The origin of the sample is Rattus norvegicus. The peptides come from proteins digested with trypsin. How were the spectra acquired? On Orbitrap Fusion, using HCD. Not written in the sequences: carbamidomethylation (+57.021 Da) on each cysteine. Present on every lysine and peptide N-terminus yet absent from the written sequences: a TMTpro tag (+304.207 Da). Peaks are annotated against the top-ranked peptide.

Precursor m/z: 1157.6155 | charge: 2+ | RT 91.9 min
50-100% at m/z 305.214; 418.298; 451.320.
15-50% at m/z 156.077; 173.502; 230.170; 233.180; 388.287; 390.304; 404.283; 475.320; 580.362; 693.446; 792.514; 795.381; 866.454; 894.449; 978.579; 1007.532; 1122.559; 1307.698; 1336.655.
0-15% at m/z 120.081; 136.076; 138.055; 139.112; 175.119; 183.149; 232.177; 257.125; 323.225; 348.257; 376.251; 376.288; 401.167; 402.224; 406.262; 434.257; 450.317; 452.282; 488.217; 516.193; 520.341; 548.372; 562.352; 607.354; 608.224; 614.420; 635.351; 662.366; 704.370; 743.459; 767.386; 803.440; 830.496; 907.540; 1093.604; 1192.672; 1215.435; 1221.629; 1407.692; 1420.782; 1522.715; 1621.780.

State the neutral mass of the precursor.
Neutral mass: 2313.216 Da; formula: (m/z − 1.00728) × 2.

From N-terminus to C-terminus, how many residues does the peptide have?
It has 15 residues.

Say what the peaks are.
451.320 = y(1) +K; 580.362 = y(2) +E; 693.446 = y(3) +L; 792.514 = y(4) +V; 907.540 = y(5) +D; 978.579 = y(6) +A; 1093.604 = y(7) +D; 1192.672 = y(8) +V; 1307.698 = y(9) +D; 1420.782 = y(10) +I; 418.298 = b(1) +L; 475.320 = b(2) +G; 635.351 = b(3) +C; 795.381 = b(4) +C; 894.449 = b(5) +V; 1007.532 = b(6) +I; 1122.559 = b(7) +D; 1221.629 = b(8) +V; 1336.655 = b(9) +D; 1407.692 = b(10) +A; 1522.715 = b(11) +D; 1621.780 = b(12) +V; 562.352 = y(2)-H2O; 390.304 = a(1); 607.354 = a(3); 767.386 = a(4); 866.454 = a(5); 401.167 = int DVDA; 488.217 = int CVID; 305.214 = tag ion

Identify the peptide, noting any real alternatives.
#1 LGCCVIDVDADVLEK	0.99

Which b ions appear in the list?
b1, b2, b3, b4, b5, b6, b7, b8, b9, b10, b11 and b12.

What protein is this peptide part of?
Threonine synthase-like 1 (Thnsl1, E9PTK4), residues 79 to 93.

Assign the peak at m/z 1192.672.
m/z 1192.672 is assigned as y(8), that is, the last 8 residues (VDADVLEK), charge 1+.

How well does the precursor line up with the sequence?
m/z (calc) = 1157.6176; error = -1.8 ppm.